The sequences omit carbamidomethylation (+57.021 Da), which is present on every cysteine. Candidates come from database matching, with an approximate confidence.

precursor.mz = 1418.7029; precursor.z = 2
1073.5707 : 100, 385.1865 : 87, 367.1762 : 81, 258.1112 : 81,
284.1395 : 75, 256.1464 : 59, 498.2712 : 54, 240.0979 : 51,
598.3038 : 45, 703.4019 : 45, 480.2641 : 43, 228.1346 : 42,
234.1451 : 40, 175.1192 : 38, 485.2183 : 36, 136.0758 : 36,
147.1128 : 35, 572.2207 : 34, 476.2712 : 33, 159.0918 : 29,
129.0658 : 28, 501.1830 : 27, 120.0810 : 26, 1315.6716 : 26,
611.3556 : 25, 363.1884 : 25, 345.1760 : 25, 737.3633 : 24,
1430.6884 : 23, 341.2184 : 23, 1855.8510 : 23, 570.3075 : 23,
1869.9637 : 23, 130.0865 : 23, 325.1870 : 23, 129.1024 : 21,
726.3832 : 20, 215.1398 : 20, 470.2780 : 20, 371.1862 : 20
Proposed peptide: EQIPWTLIDFYDNQPCINLIESK, probability 0.99
Modified residues: only the fixed ones
Error: +4.3 ppm
Cleavages seen: 10 of 22
Protein: Unconventional myosin-Va (MYO5A, Q9Y4I1)
Taxon: Homo sapiens
Neutral mass: 2835.391 Da
Assigned peaks: {"imm. F": 120.0810, "y1-H2O": 129.1024, "y1-NH3": 130.0865, "imm. Y": 136.0758, "y1": 147.1128, "imm. W": 159.0918, "internal-TL": 215.1398, "internal-IN": 228.1346, "y2": 234.1451, "b2-H2O": 240.0979, "internal-PW-CO": 256.1464, "b2": 258.1112, "internal-PW": 284.1395, "internal-INL": 341.2184, "y3-H2O": 345.1760, "y3": 363.1884, "internal-PWT-H2O": 367.1762, "internal-PWT": 385.1865, "y4": 476.2712, "internal-PCIN": 485.2183, "internal-IPWT": 498.2712, "internal-PCINL": 598.3038, "internal-PWTLI": 611.3556, "y6": 703.4019, "internal-PWTLID": 726.3832, "b6-H2O": 737.3633, "y9": 1073.5707, "y11": 1315.6716, "y12": 1430.6884, "y15": 1855.8510}

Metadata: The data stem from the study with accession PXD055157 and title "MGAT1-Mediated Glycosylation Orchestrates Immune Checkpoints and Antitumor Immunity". The sample analysed here came from Homo sapiens. The study examines how the glycosyltransferase MGAT1 controls CD73 glycosylation, dimerization and membrane translocation, driving immune evasion in triple-negative breast cancer. For the proteomics, Flag-tagged MGAT1 and its binding partners were immunopurified from MDA-MB-468 cells, with wild-type cells as the control, and identified by LC-MS/MS. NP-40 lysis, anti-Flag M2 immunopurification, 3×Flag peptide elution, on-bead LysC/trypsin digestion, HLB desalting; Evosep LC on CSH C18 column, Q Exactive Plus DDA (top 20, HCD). The sample: strain: MDA-MB-468; material: cell lysate; extract: anti-Flag immunopurification, on-bead digest. Peptides were generated by digestion with trypsin. Instrument = Q Exactive Plus; fragmentation = HCD.